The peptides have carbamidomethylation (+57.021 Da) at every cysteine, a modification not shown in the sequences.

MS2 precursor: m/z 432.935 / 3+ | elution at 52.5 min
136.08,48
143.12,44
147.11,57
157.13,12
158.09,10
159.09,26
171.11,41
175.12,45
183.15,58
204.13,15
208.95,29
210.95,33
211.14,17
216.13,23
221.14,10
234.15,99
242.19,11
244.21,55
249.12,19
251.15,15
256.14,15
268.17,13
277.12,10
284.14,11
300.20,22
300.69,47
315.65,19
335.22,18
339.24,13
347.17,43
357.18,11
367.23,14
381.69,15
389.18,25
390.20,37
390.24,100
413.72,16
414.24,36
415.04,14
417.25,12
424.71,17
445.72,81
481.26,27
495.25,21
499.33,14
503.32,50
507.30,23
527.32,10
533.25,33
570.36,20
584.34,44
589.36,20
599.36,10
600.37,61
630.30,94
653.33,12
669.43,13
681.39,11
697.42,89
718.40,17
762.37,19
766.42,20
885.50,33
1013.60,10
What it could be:
* VALKGDLPIGVSK (prob. 0.99)
Chemical formula: C59H105N15O17; Intensity explained: 42%; Order not fixed by the main ion series: G5-D6, G10-V11
Annotated peaks:
mz,ion
390.24,y4
234.15,y2
697.42,b7
600.37,y6
147.11,y1
503.32,y5
300.69,y6++
143.12,a2
584.34,b6
171.11,b2
414.24,int LKGD
885.50,y9
507.30,y10++
216.13,y2-H2O
367.23,int PIGV
268.17,int PIG
669.43,a7
599.36,y12++
1013.60,y10
Likely co-fragmented peptide: IGLM[Oxidation]HGHQVIPWGDR (4+), giving y1 175.12, y3 347.17, y4 533.25, y5 630.30, b7 762.37

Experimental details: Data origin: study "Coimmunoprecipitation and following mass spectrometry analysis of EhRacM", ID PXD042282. In terms of species, the sample is from Entamoeba histolytica HM-1:IMSS. Conditions of this sample: strain: HM-1:IMSS; material: trophozoites; genotype: HA-EhRacM overexpression; treatment: DSP crosslinking; medium: BIS medium; extract: anti-HA co-immunoprecipitation eluate. Digestion: trypsin. Instrument | Orbitrap Fusion Lumos.